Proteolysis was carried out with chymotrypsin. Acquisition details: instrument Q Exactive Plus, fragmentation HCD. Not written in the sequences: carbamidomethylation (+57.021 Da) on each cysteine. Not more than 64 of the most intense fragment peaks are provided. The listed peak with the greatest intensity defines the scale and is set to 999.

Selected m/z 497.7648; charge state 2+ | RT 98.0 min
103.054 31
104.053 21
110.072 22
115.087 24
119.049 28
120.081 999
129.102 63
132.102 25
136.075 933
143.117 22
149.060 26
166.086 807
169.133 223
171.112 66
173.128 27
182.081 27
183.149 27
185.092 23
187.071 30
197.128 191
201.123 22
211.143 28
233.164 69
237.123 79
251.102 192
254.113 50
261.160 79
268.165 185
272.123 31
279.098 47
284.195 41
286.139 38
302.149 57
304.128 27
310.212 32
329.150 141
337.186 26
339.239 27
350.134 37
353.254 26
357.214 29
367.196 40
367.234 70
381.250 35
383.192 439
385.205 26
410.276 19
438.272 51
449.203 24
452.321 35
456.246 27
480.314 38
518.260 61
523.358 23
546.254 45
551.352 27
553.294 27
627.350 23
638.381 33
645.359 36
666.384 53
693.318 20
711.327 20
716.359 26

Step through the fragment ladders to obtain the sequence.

The uncharged mass of the precursor at m/z 497.7648 (2+) is 993.515 Da.

y fragments, read from the C-terminus, starting with one water and one proton (19.018):
y1 166.086: +147.068 = F
y2 329.150: +163.064 = Y
y(n) 711.327: +382.177 = residues not identified by this step
The gap from the last y ion to the whole peptide (MH+) is 283.20, which corresponds to residues not identified by this step

b ladder from the N-terminus, baseline proton = 1.007:
b2 171.112: +170.105 = a gap that may be A + V, or G + L/I (this step gives no order)
b3 284.195: +113.083 = L/I
b4 381.250: +97.055 = P
b5 480.314: +99.064 = V
b6 551.352: +71.038 = A
b7 666.384: +115.032 = D
Last b ion to MH+ minus water: 310.13 = a gap that may be F + Y (this step gives no order)

The steps fix [170.105 Da]LPVADYF, where a mass stands for residues that they leave open. I and L are not distinguished.

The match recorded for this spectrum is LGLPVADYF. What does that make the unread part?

LG accounts for the 170.105 gap (calc. 170.106).
Total: 993.517 Da calculated, 993.515 Da from the precursor.

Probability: 0.99
Annotation:
| m/z | ion |
|---|---|
| 120.081 | imm. F |
| 136.075 | imm. Y |
| 143.117 | a2+ |
| 166.086 | y1+ |
| 169.133 | int. PV-CO |
| 171.112 | b2+ |
| 183.149 | int. LP-CO |
| 187.071 | int. AD |
| 197.128 | int. PV |
| 211.143 | int. LP |
| 251.102 | int. DY-CO |
| 268.165 | int. GLP |
| 279.098 | int. DY |
| 284.195 | b3+ |
| 286.139 | int. VAD |
| 310.212 | int. LPV |
| 329.150 | y2+ |
| 350.134 | int. ADY |
| 353.254 | a4+ |
| 367.234 | int. GLPV |
| 381.250 | b4+ |
| 383.192 | int. PVAD |
| 449.203 | int. VADY |
| 452.321 | a5+ |
| 480.314 | b5+ |
| 523.358 | a6+ |
| 546.254 | int. PVADY |
| 551.352 | b6+ |
| 638.381 | a7+ |
| 666.384 | b7+ |
| 693.318 | y6-H2O+ |
| 711.327 | y6+ |